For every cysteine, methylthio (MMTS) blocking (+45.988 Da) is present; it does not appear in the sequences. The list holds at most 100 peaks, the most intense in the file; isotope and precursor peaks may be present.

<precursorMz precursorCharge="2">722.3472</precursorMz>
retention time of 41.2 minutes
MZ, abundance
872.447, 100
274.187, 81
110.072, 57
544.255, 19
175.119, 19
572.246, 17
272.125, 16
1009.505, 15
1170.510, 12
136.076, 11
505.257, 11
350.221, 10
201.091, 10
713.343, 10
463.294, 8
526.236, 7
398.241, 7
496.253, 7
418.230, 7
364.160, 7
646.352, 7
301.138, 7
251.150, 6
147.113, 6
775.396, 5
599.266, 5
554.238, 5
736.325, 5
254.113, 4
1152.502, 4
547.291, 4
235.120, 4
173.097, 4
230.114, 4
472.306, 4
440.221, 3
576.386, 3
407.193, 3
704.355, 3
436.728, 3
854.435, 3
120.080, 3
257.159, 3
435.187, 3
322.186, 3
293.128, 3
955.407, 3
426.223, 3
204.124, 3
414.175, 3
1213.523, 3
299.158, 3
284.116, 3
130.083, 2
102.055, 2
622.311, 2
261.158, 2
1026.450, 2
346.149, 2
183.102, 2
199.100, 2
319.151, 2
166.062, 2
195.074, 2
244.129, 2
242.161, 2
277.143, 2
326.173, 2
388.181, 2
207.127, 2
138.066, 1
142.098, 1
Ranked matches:
1. EAAYHPEVSADVR (prob. 99%)
Modified residues: none; Calculated mass: 1442.6790 Da; Precursor error: +0.6 ppm; Bond coverage: 8 of 12; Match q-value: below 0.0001; Taxon: Gallus gallus; Stretches of unproven order: E1-A2, V8-D11
Explained peaks: a1 102.055, imm H 110.072, imm Y 136.076, y1 175.119, internal HP 235.120, a3 244.129, b3-H2O 254.113, y2-NH3 257.159, b3 272.125, y2 274.187, internal PEV 326.173, internal HPE-H2O 346.149, internal HPE 364.160, a4 407.193, b4 435.187, y8 2+ 436.728, y9-H2O 2+ 496.253, y9 2+ 505.257, a5 544.255, b5-H2O 554.238, b5 572.246, internal PEVSAD 599.266, y11 2+ 622.311, y6 646.352, prec-H2O 2+ 713.343, y7 775.396, y8-H2O 854.435, y8 872.447, y9 1009.505, b11-H2O 1152.502, b11 1170.510

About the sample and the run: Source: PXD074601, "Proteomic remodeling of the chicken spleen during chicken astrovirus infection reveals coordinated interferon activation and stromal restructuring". Organism(s): Gallus gallus. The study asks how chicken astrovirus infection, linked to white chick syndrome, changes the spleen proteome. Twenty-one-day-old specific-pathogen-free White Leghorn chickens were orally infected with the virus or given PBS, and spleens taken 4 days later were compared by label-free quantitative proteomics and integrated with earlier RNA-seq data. Proteolytic enzyme: trypsin. The mass spectrometer used for acquisition was Q Exactive.